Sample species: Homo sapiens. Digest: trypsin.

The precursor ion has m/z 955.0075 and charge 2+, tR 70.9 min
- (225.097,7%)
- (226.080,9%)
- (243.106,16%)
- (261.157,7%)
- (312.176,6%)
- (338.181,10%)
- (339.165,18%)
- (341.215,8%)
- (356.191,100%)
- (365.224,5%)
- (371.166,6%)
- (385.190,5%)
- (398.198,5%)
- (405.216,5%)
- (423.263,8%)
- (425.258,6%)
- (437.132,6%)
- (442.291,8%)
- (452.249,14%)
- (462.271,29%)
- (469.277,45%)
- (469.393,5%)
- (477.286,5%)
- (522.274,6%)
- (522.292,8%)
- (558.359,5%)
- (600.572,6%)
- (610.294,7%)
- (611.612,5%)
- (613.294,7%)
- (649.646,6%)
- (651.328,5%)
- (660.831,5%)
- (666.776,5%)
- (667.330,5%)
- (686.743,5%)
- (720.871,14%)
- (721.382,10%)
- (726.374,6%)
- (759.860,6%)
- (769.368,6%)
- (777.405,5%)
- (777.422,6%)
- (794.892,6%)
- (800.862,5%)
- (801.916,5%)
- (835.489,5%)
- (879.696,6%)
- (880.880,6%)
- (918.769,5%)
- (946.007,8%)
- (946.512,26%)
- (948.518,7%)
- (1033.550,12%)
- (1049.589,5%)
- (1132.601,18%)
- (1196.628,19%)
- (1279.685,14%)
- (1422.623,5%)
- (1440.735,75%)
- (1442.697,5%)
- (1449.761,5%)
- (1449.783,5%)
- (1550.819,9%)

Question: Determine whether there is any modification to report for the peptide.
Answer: No, nothing to report.

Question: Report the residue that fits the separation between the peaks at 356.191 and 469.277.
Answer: The spacing of 113.086 matches leucine or isoleucine (L/I), whose residue mass is 113.084.

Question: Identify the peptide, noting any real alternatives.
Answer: QNLLPFYSPVVEDFIK
P(correct): 99%

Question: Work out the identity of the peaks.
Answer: 522.292 is y4 | 651.328 is y5 | 946.512 is y8 | 1033.550 is y9 | 1196.628 is y10 | 1440.735 is y12 | 720.871 is y12++ | 777.422 is y13++ | 243.106 is b2 | 356.191 is b3 | 469.277 is b4 | 225.097 is b2-H2O | 226.080 is b2-NH3 | 338.181 is b3-H2O | 339.165 is b3-NH3 | 452.249 is b4-NH3 | 946.007 is precursor-H2O++ | 261.157 is internal FI | 341.215 is internal NLL

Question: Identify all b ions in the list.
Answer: b2, b3 and b4.